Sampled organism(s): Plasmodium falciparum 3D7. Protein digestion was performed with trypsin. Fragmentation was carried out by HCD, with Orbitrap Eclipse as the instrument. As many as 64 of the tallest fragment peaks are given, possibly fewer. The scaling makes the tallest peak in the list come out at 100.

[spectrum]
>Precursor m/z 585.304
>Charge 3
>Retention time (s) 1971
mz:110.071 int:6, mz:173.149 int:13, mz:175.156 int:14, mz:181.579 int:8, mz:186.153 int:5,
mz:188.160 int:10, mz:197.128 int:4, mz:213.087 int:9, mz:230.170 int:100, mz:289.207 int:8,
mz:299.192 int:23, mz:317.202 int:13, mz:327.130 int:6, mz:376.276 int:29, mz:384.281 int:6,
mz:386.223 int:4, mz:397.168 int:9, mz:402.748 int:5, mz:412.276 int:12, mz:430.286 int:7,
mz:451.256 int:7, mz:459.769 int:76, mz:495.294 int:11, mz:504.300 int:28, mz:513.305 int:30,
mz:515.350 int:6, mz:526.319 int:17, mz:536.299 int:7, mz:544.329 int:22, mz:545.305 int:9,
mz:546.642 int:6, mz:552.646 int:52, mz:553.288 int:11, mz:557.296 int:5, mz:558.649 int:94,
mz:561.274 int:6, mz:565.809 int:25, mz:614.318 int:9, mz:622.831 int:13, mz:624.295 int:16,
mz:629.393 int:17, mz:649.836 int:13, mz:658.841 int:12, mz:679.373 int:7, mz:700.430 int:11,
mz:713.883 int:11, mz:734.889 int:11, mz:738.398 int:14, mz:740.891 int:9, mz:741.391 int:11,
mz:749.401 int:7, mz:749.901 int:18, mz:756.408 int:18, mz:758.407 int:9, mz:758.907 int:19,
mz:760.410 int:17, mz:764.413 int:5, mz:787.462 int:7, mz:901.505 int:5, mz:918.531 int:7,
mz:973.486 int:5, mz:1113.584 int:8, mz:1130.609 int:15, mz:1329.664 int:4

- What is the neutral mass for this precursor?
  Result 1752.890 Da; calc: (m/z − 1.00728) × 3.

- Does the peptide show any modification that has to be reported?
  Yes. Modification(s): a TMT 6/10/11-plex tag on the N-terminus, phosphorylation on S1 and a TMT 6/10/11-plex tag on K11.

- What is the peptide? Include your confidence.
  {"[TMT6plex]-S[Phospho]INPDNSANRK[TMT6plex]": 0.99}

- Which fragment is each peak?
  {"230.170": "tag ion", "327.130": "int(NPD)", "376.276": "y1", "397.168": "b1", "402.748": "y5++", "412.276": "b2-H3PO4", "451.256": "y6-NH3++", "459.769": "y6++", "515.350": "y2-NH3", "526.319": "b3-H3PO4", "552.646": "precursor-H3PO4+++", "557.296": "y8-NH3++", "565.809": "y8++", "614.318": "y9-NH3++", "622.831": "y9++", "624.295": "b3", "629.393": "y3-NH3", "679.373": "y10++", "700.430": "y4-NH3", "738.398": "b5-H3PO4", "787.462": "y5-NH3", "901.505": "y6-NH3", "918.531": "y6", "1113.584": "y8-NH3", "1130.609": "y8"}

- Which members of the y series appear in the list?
  y1, y5, y6, y8, y9 and y10.

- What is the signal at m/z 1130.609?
  What appears at m/z 1130.609 is y8, namely the last 8 residues (PDNSANRK), charge 1+.

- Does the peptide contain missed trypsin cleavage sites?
  After R10; 1 in total.